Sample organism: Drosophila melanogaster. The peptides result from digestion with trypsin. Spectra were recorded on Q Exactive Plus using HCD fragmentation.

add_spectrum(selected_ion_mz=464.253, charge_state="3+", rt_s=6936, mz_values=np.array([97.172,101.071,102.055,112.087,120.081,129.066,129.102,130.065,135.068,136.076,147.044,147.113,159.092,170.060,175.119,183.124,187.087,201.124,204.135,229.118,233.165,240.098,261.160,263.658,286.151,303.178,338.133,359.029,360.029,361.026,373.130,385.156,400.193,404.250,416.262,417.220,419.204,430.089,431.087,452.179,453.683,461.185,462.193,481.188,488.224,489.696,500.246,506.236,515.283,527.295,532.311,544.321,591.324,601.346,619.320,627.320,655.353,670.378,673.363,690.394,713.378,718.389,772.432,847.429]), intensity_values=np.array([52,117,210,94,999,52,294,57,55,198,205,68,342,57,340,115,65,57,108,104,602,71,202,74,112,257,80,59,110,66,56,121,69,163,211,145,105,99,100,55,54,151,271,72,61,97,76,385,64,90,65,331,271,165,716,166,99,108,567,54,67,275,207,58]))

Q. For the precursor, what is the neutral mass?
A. Evaluating 3 × (m/z − 1.00728) gives 1389.737 Da.

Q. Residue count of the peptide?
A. It contains 11 residues.

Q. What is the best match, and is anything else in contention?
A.
- RFDSIVEQIQR (0.99)

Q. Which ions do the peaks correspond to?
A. y_1 at 175.119; y_2 at 303.178; y_3 at 416.262; y_4 at 544.321; y_5 at 673.363; y_6 at 772.432; b_3 at 419.204; b_4 at 506.236; b_5 at 619.320; b_6 at 718.389; b_7 at 847.429; y_2-NH3 at 286.151; y_4-NH3 at 527.295; y_5-H2O at 655.353; b_4-H2O at 488.224; a_5 at 591.324; a_6 at 690.394; internal-SI at 201.124; internal-VE at 229.118; Imm-Q at 101.071; Imm-E at 102.055; Imm-R-NH3 at 112.087; Imm-F at 120.081

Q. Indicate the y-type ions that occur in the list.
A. y1, y2, y3, y4, y5 and y6.

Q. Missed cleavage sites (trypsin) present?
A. It contains 1, located after R1.

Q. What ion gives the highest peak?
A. For m/z 120.081, the assignment is Imm-F: the immonium ion of phenylalanine.